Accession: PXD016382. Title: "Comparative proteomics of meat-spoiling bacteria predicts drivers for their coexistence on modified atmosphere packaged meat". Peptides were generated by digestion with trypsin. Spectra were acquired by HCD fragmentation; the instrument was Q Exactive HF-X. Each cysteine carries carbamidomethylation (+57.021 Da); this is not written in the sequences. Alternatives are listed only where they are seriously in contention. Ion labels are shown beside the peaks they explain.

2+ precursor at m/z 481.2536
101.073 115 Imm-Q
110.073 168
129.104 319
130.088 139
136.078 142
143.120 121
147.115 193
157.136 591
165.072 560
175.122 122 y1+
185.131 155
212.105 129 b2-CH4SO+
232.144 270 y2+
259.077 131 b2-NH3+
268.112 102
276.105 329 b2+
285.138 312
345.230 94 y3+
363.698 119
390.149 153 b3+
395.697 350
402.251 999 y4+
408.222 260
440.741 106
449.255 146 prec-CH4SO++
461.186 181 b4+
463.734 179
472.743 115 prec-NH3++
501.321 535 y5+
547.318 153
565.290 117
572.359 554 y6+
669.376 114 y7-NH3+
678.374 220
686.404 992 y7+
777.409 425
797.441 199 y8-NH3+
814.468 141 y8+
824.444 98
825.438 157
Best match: M[+15.9949]QNAVGLGR
Reliability: high, 99%
Mods: oxidation on M1
Cleavages seen: 8 of 8
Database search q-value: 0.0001
Measured neutral mass: 960.493 Da